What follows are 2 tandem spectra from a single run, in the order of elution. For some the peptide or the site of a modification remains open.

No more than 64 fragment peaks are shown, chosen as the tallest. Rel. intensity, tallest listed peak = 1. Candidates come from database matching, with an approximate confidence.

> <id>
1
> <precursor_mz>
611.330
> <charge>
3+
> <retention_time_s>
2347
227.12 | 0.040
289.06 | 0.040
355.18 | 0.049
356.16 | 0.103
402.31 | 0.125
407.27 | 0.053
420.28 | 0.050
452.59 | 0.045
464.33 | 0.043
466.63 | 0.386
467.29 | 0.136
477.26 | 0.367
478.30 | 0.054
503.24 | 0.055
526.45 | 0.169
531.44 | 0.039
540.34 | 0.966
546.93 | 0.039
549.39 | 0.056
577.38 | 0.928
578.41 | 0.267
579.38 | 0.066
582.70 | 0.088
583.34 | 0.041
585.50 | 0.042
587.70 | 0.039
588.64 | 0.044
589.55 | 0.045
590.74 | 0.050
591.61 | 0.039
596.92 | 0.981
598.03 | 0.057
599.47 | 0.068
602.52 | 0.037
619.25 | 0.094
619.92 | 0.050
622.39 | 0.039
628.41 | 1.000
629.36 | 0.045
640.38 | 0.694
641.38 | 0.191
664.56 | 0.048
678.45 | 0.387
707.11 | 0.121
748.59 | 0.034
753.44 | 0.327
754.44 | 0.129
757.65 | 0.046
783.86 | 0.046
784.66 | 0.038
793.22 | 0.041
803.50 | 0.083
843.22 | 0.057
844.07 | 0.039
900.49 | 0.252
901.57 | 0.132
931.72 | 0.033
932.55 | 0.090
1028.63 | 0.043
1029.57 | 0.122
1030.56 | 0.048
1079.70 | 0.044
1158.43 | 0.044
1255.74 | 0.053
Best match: RLHGLPEQ(deam)FLYGTATK
Estimated confidence: 99%
Fragment ions: 420.28 y4; 477.26 y5 +G; 640.38 y6 +Y; 753.44 y7 +L; 900.49 y8 +F; 1029.57 y9 +Q(deam); 1255.74 y11 +PE; 628.41 y11²⁺; 407.27 b3 +RLH; 464.33 b4 +G; 577.38 b5 +L; 803.50 b7 +PE; 932.55 b8 +Q(deam); 466.63 b8²⁺; 1079.70 b9 +F; 540.34 b9²⁺; 596.92 b10²⁺ +L; 678.45 b11²⁺ +Y; 707.11 b12²⁺ +G; 757.65 b13²⁺ +T; 622.39 y6-H2O; 619.25 y11-H2O²⁺; 549.39 a5; 402.31 y4-H2O or b7²⁺; 478.30 y5 iso1; 578.41 b5 iso1; 641.38 y6 iso1; 754.44 y7 iso1; 901.57 y8 iso1; 1030.56 y9 iso1

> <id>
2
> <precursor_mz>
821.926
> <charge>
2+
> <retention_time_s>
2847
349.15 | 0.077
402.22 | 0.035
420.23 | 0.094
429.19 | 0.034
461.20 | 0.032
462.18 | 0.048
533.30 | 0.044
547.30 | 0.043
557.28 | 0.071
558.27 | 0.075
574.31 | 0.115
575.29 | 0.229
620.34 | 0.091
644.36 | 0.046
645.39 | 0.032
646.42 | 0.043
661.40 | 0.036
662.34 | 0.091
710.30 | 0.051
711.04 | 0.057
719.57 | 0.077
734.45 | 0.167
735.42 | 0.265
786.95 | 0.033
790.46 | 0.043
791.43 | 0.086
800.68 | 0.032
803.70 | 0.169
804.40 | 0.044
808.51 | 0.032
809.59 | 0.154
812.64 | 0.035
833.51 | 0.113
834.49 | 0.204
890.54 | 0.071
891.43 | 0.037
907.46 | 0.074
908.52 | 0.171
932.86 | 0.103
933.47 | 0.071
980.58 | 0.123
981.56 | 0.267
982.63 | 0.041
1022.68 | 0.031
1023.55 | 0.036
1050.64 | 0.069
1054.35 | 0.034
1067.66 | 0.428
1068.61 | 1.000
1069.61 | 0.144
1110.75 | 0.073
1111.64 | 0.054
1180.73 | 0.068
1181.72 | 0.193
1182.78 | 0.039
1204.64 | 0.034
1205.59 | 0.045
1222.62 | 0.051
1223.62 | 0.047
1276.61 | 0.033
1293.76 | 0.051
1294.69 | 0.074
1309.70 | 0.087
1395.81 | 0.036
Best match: GFQ(deam)QISFVN(deam)SIATTK
Estimated confidence: 80%
Other possibilities: GFQQ(deam)ISFVN(deam)SIATTK (10%)
The doubt is over which residue is modified.
Fragment ions under the best match: 349.15 y3 +TTK; 420.23 y4 +A; 533.30 y5 +I; 620.34 y6 +S; 735.42 y7 +N(deam); 834.49 y8 +V; 981.56 y9 +F; 1068.61 y10 +S; 1181.72 y11 +I; 1309.70 y12 +Q; 462.18 b4; 575.29 b5 +I; 662.34 b6 +S; 809.59 b7 +F; 908.52 b8 +V; 1023.55 b9 +N(deam); 1223.62 b11 +SI; 1294.69 b12 +A; 1395.81 b13 +T; 402.22 y4-H2O; 1050.64 y10-H2O; 557.28 b5-H2O; 558.27 b5-NH3; 644.36 b6-H2O; 791.43 b7-H2O; 890.54 b8-H2O; 1205.59 b11-H2O; 1276.61 b12-H2O; 547.30 a5; 982.63 y9 iso1; 1069.61 y10 iso1; 1182.78 y11 iso1

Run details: Origin (species): Homo sapiens. The study asks how ERK1 and ERK2 regulate TOP2B during immediate early gene transcription. Recombinant deubiquitinated human TOP2B purified from HEK293 cells was phosphorylated in vitro by ERK1 or ERK2 forms, or given kinase storage buffer only, and the TOP2B gel band was analysed to map phosphorylation sites. In vitro kinase assay, SDS-PAGE, TOP2B band excised; in-gel reduction (TCEP), alkylation (iodoacetamide), trypsin digestion; nano C18 LC, 60 min gradient; LTQ-Orbitrap Velos Pro, positive mode, top-10 data-dependent CID; Mascot phosphosite search. Experimental condition: strain: HEK293 (protein source); material: recombinant deubiquitinated TOP2B protein, gel band; treatment: none (ERK storage buffer); method: nano C18 LC-MS/MS, LTQ-Orbitrap Velos Pro, CID top-10. Cleaved with trypsin. Fragmented by CID. The fragment scans are low resolution (about ±0.5 m/z).